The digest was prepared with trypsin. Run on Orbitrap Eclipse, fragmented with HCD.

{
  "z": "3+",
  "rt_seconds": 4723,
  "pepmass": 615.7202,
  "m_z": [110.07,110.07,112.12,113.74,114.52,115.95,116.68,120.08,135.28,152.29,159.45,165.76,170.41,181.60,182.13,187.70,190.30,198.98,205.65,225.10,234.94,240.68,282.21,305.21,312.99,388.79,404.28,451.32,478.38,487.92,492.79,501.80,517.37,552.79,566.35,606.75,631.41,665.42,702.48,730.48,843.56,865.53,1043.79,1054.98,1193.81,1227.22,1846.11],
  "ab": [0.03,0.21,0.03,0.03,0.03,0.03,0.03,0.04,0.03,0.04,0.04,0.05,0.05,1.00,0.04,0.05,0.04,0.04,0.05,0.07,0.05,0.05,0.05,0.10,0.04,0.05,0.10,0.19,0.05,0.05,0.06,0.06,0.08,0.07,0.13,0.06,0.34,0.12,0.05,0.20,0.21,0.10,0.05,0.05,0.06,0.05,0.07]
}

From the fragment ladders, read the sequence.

A precursor at m/z 615.7202 with charge 3+ means a neutral mass of 1844.139 Da.

The y ladder begins at 19.018 (water plus a proton) and is read from the C-terminus:
y1 451.32: +432.30 = K(+304.21)
y2 566.35: +115.03 = D
y3 665.42: +99.07 = V
y5 865.53: +200.11 = tentatively L/I + S, or T + V, order unknown
From the last y ion to the intact peptide (MH+): 979.62 = residues not identified by this step

b series read N-terminus first; origin at a proton (1.007):
b1 404.28: +403.27 = V with the terminal +304.21
b2 517.37: +113.09 = L/I
b3 631.41: +114.04 = N
b4 730.48: +99.07 = V
b5 843.56: +113.08 = L/I

b 843.56 plus y 865.53 differs from the neutral mass plus two protons by 137.06 = H

Result: (+304.21)-VLNVLH(200.11 Da)VDK(+304.21), incomplete where a mass is shown. L is written for L/I.

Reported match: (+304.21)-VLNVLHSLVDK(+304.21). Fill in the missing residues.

The gap of 200.11 is SL, calculated 200.116.
The peptide's calculated mass is 1844.138 Da.

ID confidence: 99%
Peak identities: y_1 (451.32); y_2 (566.35); y_3 (665.42); y_5 (865.53); y_6++ (501.80); b_1 (404.28); b_2 (517.37); b_3 (631.41); b_4 (730.48); b_5 (843.56); y_6-H2O++ (492.79); a_4 (702.48); int. HS (225.10); H immonium (110.07); tag ion (305.21)